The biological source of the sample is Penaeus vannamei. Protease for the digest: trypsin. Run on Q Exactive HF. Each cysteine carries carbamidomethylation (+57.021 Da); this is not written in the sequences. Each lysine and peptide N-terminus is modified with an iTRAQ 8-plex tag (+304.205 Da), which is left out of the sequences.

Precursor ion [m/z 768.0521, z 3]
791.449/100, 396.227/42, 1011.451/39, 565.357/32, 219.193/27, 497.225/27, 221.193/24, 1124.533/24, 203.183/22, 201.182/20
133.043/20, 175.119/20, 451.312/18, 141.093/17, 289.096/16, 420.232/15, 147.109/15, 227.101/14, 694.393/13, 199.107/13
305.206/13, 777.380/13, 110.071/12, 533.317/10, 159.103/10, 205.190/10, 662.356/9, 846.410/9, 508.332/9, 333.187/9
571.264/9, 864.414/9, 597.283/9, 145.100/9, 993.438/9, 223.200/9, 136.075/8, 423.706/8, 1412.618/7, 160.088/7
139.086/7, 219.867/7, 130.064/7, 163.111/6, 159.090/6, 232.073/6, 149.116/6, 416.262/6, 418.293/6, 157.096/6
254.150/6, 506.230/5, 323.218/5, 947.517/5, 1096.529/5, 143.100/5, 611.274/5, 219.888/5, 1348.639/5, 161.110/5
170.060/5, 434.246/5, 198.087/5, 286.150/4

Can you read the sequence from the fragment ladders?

For precursor m/z 768.0521 and charge 3+: neutral mass 2301.134 Da.

y ladder, starting at 19.018 for water plus a proton, read from the C-terminus:
y1 451.312: +432.294 = K(+304.21)
y2 508.332: +57.020 = G
y3 565.357: +57.025 = G
y4 694.393: +129.036 = E
y5 791.449: +97.056 = P
From the final y ion to the full peptide (MH+): 1510.69 = an unresolved gap

b series from the N-terminal end, starting value H+ (1.007):
b1 420.232: +419.225 = D with the terminal +304.21
b2 533.317: +113.085 = L/I
b3 662.356: +129.039 = E
b4 777.380: +115.024 = D
b5 864.414: +87.034 = S
b6 1011.451: +147.037 = M(+15.99)
b7 1124.533: +113.082 = L/I
b ion 1412.618: +288.085 = a gap (could be C(+57.02) + Q, in either order)

Joining the ladders at b 1412.618 and y 791.449: 99.08 = V

So far the sequence reads DLEDSM[+15.9949]L[288.085]VPEGGK, with masses in place of the unread parts. Leu and Ile weigh the same, so both are written L.

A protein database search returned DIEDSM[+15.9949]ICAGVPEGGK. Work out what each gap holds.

288.085 = C[+57.0215]AG (calculated 288.089)
Total: 2301.144 Da calculated, 2301.134 Da from the precursor.

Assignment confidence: almost certain, 99%
Marked peaks: y1 = 451.312 | y2 = 508.332 | y3 = 565.357 | y4 = 694.393 | y5 = 791.449 | y5++ = 396.227 | b1 = 420.232 | b2 = 533.317 | b3 = 662.356 | b4 = 777.380 | b5 = 864.414 | b6 = 1011.451 | b7 = 1124.533 | b10 = 1412.618 | b5-H2O = 846.410 | b6-H2O = 993.438 | a7 = 1096.529 | internal GV = 157.096 | internal PE-CO = 199.107 | internal PE = 227.101 | internal CA = 232.073 | imm C(cam) = 133.043 | intact tag = 305.206